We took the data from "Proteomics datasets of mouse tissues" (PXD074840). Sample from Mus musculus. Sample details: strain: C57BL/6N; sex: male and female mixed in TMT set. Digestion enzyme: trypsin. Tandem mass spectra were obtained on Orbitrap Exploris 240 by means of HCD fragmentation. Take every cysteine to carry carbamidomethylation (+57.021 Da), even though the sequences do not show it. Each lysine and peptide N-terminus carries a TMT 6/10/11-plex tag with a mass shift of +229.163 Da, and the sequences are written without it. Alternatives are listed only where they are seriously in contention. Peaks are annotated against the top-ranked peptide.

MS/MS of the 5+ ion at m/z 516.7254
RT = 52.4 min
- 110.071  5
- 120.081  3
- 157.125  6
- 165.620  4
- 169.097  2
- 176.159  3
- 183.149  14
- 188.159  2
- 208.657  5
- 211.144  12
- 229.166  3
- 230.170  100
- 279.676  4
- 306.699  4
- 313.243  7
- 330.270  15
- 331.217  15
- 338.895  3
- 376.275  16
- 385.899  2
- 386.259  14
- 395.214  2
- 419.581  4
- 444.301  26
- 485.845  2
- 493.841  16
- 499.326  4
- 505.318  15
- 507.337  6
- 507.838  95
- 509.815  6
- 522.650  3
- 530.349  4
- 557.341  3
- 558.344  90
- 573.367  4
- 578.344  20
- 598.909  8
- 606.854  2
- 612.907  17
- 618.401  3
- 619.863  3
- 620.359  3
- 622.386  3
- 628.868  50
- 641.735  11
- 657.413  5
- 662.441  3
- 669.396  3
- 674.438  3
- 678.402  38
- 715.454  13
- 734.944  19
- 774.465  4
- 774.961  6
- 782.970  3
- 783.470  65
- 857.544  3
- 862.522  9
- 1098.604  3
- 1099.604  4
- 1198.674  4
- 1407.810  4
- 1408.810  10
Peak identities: 376.275 -> y1+ +K; 505.318 -> y2+ +E; 618.401 -> y3+ +L; 715.454 -> y4+ +P; 862.522 -> y5+ +F; 509.815 -> y6++ +R; 578.344 -> y7++ +H; 385.899 -> y7+++; 628.868 -> y8++ +T; 419.581 -> y8+++; 678.402 -> y9++ +V; 734.944 -> y10++ +L; 783.470 -> y11++ +P; 522.650 -> y11+++; 641.735 -> y12+++ +K; 331.217 -> b1+ +T; 444.301 -> b2+ +L; 558.344 -> b3+ +N; 657.413 -> b4+ +V; 507.838 -> b5++ +K; 612.907 -> b7++ +PL; 662.441 -> b8++ +V; 573.367 -> b11+++ +THR; 622.386 -> b12+++ +F; 619.863 -> y8-H2O++; 620.359 -> y8-NH3++; 669.396 -> y9-H2O++; 774.465 -> y11-H2O++; 774.961 -> y11-NH3++; 499.326 -> b5-NH3++; 530.349 -> a3+; 183.149 -> int PL-CO; 211.144 -> int PL; 395.214 -> int THR; 110.071 -> H immonium; 120.081 -> F immonium; 230.170 -> intact tag
Top candidate: TLNVKPLVTHRFPLEK
Certainty: 0.99
Elemental formula: C112[13C]12H206N27[15N]3O28; Backbone bonds with an ion: 15 of 15; From protein: Sorbitol dehydrogenase (Sord, Q64442); Location: 315-330; Organism: Mus musculus; Observed mass: 2578.591 Da; Residues the ladder does not order: none